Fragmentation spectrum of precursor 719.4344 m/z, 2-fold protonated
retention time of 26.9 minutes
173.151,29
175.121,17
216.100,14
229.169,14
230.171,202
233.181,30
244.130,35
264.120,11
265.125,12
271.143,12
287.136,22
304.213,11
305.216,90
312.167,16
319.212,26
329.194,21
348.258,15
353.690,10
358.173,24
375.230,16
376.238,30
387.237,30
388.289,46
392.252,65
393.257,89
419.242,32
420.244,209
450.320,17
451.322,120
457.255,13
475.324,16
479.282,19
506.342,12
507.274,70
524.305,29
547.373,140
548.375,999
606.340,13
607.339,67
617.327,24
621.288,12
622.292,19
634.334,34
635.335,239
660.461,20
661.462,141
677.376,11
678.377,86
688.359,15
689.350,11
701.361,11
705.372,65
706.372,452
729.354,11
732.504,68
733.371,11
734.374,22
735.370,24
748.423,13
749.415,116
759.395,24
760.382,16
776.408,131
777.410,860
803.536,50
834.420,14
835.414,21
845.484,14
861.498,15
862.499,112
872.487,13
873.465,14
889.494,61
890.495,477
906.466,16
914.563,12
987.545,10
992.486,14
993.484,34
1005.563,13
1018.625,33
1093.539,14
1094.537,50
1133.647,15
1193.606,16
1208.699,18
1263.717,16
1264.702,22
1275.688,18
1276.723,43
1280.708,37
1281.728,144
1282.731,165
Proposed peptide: [+304.2071]-DSQAALPK[+304.2071]
Probability correct: 99%
Modifications: a TMTpro tag on the N-terminus and a TMTpro tag on K8 | Monoisotopic mass: 1436.8484 Da | Mass error: +4.0 ppm | Protein's organism: Mus musculus
Assigned peaks:
y2: 548.375
b5: 777.410
b6: 890.495
b4: 706.372
b3: 635.335
b1: 420.244
y3: 661.462
y1: 451.322
a5: 749.415
a6: 862.499
tag ion: 305.216
a4: 678.377
b2: 507.274
y4: 732.504
a3: 607.339
a1: 392.252
y5: 803.536
y7: 1018.625
internal SQAA: 358.173
b5-H2O: 759.395
b3-H2O: 617.327
internal SQA: 287.136
a2: 479.282
b5-NH3: 760.382
b4-H2O: 688.359
internal SQ: 216.100
b6-NH3: 873.465
b6-H2O: 872.487
y6-NH3: 914.563
internal QAA: 271.143
b4-NH3: 689.350
b7: 987.545

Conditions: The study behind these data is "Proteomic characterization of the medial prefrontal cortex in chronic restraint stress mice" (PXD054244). The sample was prepared from Mus musculus. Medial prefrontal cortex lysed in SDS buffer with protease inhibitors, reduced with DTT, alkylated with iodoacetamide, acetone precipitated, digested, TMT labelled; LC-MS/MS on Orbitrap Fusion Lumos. Sample conditions: material: medial prefrontal cortex. The proteins had been digested by trypsin. The instrument in this experiment was Orbitrap Fusion Lumos.